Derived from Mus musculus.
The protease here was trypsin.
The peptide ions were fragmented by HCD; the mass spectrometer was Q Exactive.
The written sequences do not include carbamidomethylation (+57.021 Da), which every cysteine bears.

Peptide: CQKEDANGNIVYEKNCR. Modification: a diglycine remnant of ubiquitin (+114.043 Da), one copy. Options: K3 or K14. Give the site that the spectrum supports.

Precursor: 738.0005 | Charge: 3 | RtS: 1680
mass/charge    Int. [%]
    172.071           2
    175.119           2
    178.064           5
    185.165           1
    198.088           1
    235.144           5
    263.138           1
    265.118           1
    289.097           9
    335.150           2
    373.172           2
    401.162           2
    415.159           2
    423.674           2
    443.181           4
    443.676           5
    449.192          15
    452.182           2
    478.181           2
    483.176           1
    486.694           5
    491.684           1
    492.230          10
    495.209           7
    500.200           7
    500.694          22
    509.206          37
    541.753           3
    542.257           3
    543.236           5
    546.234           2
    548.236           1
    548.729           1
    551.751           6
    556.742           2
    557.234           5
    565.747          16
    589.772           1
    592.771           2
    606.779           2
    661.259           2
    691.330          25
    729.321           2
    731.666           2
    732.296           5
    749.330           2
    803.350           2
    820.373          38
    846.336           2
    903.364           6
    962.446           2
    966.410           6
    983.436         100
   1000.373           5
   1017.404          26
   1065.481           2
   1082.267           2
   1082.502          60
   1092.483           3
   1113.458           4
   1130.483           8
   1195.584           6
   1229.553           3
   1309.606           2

K14 accounts for y5 at 820.373, y6 at 983.436 and y7 at 1082.502, which K3 cannot do. Localized to K14: CQKEDANGNIVYEK[+114.0429]NCR.

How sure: confident
Annotated peaks:
| m/z | ion |
|---|---|
| 983.436 | y6 |
| 1082.502 | y7 |
| 820.373 | y5 |
| 509.206 | b9++ |
| 1017.404 | b9 |
| 691.330 | y4 |
| 500.694 | b9-NH3++ |
| 565.747 | b10++ |
| 449.192 | y3 |
| 289.097 | b2 |
| 1130.483 | b10 |
| 500.200 | b9-H2O++ |
| 1195.584 | y8 |
| 966.410 | y6-NH3 |
| 903.364 | b8 |
| 1000.373 | b9-NH3 |
| 443.676 | b8-NH3++ |
| 732.296 | b6 |
| 557.234 | b10-NH3++ |
| 235.144 | internal VY-CO |
| 1113.458 | b10-NH3 |
| 443.181 | b8-H2O++ |
| 1229.553 | b11 |
| 542.257 | y7++ iso1 |
| 541.753 | y7++ |
| 335.150 | y2 |
| 415.159 | b7-NH3++ |
| 846.336 | b7 |
| 172.071 | internal NG |
| 962.446 | y15++ |
| 556.742 | b10-H2O++ |
| 175.119 | y1 |
| 661.259 | b5 |
| 546.234 | b4 |
| 803.350 | y5-NH3 |
| 452.182 | b8++ |
| 423.674 | b7++ |
| 1065.481 | y7-NH3 |
| 373.172 | internal KED |
| 263.138 | internal VY |